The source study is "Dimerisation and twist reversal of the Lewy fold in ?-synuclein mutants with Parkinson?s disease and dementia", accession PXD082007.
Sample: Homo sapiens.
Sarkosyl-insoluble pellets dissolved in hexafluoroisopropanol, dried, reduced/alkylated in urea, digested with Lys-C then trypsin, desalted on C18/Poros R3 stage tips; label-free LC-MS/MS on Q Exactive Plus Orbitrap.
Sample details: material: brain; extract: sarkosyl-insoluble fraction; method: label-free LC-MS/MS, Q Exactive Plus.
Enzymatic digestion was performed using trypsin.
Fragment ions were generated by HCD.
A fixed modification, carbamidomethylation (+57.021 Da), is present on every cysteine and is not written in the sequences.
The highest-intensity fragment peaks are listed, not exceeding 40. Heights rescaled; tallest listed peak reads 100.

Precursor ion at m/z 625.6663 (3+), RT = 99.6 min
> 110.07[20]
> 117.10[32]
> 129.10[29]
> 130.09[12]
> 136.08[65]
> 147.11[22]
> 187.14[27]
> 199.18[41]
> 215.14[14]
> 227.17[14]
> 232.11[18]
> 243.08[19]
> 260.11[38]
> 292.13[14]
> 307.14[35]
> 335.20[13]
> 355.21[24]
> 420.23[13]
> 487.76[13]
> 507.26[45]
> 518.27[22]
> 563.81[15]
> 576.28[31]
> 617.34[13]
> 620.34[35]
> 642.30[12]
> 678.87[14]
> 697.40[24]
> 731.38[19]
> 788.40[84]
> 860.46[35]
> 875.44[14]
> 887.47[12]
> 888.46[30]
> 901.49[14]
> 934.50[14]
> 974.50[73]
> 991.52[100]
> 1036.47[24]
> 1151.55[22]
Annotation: y1+ = 147.11 | y3+ = 355.21 | y4+ = 518.27 | y5+ = 617.34 | y6+ = 731.38 | y7+ = 788.40 | y8+ = 901.49 | y16++ = 888.46 | b7+ = 697.40 | b8+ = 860.46 | b9+ = 974.50 | b9++ = 487.76 | y1-NH3+ = 130.09 | a2+ = 129.10 | immonium H = 110.07 | immonium Y = 136.08
Candidate sequences:
1. VGEARALYNIGNVYHAK: 0.50
2. VGEARALYNLGNVYHAK: 0.50
Measured neutral mass: 1873.977 Da
Further peaks fit a co-eluting peptide: VCGSNLLSICK (2+), giving b2+ = 260.11 | y2+ = 307.14 | y3+ = 420.23 | y4+ = 507.26 | y5+ = 620.34 | y8+ = 934.50 | y9+ = 991.52 | y10+ = 1151.55